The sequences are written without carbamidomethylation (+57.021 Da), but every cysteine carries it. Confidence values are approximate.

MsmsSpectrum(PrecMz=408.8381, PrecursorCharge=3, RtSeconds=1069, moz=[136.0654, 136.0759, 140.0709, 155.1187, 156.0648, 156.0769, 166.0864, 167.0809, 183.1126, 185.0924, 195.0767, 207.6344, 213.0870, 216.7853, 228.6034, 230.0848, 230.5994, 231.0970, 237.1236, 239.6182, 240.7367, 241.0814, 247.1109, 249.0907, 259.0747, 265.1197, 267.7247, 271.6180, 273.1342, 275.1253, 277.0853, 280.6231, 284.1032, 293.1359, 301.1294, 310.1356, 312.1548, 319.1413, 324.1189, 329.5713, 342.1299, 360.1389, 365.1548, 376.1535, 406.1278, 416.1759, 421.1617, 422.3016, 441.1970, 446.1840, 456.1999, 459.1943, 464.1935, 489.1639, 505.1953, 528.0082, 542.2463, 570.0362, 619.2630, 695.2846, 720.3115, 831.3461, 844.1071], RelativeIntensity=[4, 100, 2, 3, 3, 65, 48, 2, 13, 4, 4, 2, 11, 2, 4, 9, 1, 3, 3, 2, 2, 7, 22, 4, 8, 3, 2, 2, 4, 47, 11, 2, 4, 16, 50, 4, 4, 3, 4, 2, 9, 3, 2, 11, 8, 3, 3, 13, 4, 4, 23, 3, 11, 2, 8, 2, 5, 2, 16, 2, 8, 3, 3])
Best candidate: VM[Oxidation]EETYYHH
Match confidence: 99%
Molecular formula: C54H73N13O18S
Explained intensity: 76%
Bond coverage: 7 of 8
Protein: Protein adenylyltransferase FICD (FICD, Q9BVA6)
Location: 218-226
Species: Homo sapiens
Ions assigned: 136.0759 immonium Y | 156.0769 y1 | 183.1126 b2-CH4SO | 213.0870 internal ET-H2O | 228.6034 y3++ | 231.0970 internal ET | 237.1236 internal TY-CO | 247.1109 b2 | 249.0907 internal M[Oxidation]E-CO | 259.0747 internal M[Oxidation]E-H2O | 265.1197 internal TY | 273.1342 internal YH-CO | 275.1253 y2-H2O | 277.0853 internal M[Oxidation]E | 293.1359 y2 | 301.1294 internal YH | 310.1356 y4++ | 312.1548 b3-CH4SO | 342.1299 internal EET-H2O | 360.1389 internal EET | 376.1535 b3 | 406.1278 internal M[Oxidation]EE | 416.1759 y6-H2O++ | 441.1970 b4-CH4SO | 456.1999 y3 | 464.1935 internal YYH | 505.1953 b4 | 542.2463 b5-CH4SO | 619.2630 y4 | 720.3115 y5 | 831.3461 y6-H2O

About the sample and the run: Organism of origin: Homo sapiens. Sample details: method: LC-MS/MS Q Exactive. Fragmentation was done with HCD.